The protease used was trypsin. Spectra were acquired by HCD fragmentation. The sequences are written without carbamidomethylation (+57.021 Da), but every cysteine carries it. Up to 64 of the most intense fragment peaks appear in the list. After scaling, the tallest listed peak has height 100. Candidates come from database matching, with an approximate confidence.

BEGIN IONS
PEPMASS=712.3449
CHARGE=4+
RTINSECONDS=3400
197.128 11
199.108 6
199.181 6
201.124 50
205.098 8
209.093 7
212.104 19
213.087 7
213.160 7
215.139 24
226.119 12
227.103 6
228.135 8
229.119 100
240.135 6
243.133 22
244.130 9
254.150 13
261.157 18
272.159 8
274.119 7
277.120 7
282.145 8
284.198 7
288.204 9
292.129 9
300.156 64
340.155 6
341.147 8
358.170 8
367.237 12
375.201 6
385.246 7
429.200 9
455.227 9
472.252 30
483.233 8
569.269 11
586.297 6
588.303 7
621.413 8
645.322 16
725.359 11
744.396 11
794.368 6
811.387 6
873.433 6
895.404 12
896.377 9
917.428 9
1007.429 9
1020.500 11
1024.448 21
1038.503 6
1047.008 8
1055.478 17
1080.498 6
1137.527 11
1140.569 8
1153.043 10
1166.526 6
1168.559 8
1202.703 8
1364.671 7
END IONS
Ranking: no peptide assigned
Measured neutral mass: 2845.350 Da